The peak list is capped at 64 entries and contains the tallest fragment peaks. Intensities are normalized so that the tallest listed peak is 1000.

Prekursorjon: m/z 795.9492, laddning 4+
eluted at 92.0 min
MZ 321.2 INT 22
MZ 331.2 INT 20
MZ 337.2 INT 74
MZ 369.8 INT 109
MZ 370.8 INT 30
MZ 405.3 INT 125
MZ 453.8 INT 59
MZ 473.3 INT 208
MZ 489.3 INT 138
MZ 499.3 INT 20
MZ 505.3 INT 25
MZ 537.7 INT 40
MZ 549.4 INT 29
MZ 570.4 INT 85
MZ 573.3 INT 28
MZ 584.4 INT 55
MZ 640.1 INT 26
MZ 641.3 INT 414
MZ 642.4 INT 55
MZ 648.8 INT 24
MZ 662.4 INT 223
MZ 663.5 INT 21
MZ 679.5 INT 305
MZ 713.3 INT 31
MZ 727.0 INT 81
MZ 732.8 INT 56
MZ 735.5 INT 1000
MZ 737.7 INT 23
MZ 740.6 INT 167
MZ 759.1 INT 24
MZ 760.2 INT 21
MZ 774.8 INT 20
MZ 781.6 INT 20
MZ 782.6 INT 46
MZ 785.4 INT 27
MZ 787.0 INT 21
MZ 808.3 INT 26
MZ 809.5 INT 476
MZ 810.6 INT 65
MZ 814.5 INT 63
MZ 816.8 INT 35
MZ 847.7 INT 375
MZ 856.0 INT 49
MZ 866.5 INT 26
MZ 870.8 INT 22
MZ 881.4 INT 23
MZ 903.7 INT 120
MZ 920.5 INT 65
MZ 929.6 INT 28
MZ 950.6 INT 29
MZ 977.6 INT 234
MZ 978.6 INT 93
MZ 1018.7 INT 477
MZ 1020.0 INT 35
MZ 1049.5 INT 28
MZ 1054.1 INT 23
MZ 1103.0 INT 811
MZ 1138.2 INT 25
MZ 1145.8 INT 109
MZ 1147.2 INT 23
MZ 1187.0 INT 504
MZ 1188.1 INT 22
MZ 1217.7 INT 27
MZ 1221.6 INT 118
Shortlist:
- (tmt)-TPAAAPAPAPAPVEEEEPEK(tmt)PAVPK(tmt) [very strong]
Modifications: a TMT 6/10/11-plex tag on the N-terminus, a TMT 6/10/11-plex tag on K20 and a TMT 6/10/11-plex tag on K25
Elemental formula: C136[13C]12H237N30[15N]3O43
Error: -0.3 ppm
Bond coverage: 14 of 24
Observed mass: 3179.768 Da
Order taken from the database: P2-A3, P12-E17, P18-E19, P21-V23, P24-K25
Marked peaks: {"y2 +PK(tmt)": 473.3, "y5 +PAV": 740.6, "y6^2+ +K(tmt)": 549.4, "y14^2+": 1018.7, "y14^3+": 679.5, "y15^2+ +A": 1054.1, "y16^2+ +P": 1103.0, "y16^3+": 735.5, "y17^2+ +A": 1138.2, "y18^2+ +P": 1187.0, "y20^3+ +PA": 847.7, "b1 +(tmt)-T": 331.2, "b3 +PA": 499.3, "b4 +A": 570.4, "b5 +A": 641.3, "b6^2+ +P": 369.8, "b7 +A": 809.5, "b7^2+": 405.3, "b9 +PA": 977.6, "b9^2+": 489.3, "b11 +PA": 1145.8, "b17^2+": 929.6, "b20^2+ +PEK(tmt)": 1221.6, "b13-H2O^2+ or y8^2+": 662.4, "y9^2+ or b14-H2O^2+": 727.0, "b5 M+1": 642.4, "b7 M+1": 810.6, "b9 M+1": 978.6}

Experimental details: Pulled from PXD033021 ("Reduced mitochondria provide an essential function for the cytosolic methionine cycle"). The sample was sourced from Paratrimastix pyriformis. Experimental condition: material: cells; tmt channels: differential centrifugation subcellular fractions (LOPIT). Digestion was done with trypsin. Acquisition details: instrument Orbitrap Fusion, fragmentation CID. MS2 resolution: low (0.5 m/z tolerance).